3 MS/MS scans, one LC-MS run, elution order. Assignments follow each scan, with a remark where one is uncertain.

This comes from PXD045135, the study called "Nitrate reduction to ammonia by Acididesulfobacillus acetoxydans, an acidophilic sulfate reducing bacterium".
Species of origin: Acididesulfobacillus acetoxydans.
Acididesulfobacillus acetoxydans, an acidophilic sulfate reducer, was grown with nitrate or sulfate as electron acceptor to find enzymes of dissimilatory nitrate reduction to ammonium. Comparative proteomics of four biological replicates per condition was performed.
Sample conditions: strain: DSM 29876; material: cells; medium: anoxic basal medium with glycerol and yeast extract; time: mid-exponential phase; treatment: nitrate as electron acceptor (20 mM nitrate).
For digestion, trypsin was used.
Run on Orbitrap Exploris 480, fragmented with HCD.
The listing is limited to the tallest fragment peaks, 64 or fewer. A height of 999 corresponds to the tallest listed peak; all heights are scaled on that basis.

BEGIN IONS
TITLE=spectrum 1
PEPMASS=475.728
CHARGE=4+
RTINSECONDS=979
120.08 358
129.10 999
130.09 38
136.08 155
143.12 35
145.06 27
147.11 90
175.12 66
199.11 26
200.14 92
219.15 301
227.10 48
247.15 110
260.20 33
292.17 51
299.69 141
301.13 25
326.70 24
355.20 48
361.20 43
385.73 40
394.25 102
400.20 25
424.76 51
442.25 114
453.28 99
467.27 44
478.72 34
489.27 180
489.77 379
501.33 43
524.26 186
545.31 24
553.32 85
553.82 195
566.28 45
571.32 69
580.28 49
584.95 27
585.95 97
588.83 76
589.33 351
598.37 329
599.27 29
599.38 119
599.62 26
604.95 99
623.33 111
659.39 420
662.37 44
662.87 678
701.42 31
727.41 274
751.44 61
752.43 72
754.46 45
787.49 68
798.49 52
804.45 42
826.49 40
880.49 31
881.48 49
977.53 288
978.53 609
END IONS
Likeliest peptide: unknown

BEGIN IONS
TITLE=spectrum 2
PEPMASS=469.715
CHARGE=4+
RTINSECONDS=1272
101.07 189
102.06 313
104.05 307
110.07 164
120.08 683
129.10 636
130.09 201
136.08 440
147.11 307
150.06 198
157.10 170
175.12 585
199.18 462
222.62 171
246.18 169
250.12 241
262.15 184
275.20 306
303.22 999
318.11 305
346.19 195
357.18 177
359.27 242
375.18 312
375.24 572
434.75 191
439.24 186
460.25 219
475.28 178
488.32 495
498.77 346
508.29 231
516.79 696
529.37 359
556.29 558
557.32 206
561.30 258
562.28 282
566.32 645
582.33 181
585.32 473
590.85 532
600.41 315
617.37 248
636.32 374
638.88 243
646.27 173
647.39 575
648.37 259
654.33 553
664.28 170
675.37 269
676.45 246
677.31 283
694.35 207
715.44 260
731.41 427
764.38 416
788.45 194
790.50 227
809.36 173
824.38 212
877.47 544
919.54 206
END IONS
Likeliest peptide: unknown

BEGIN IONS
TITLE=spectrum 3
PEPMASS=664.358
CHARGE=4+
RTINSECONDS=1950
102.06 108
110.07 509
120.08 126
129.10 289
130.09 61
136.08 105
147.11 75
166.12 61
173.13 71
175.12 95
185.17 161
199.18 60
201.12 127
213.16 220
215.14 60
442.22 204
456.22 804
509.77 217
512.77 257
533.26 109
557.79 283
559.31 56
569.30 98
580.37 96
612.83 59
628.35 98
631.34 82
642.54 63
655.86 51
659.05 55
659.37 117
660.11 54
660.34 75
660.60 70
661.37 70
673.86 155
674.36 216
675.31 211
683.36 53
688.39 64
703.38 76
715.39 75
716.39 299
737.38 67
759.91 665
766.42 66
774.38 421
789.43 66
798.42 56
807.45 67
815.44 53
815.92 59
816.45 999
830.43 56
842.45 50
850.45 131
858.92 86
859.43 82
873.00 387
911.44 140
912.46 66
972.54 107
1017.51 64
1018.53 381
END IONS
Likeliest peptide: unassigned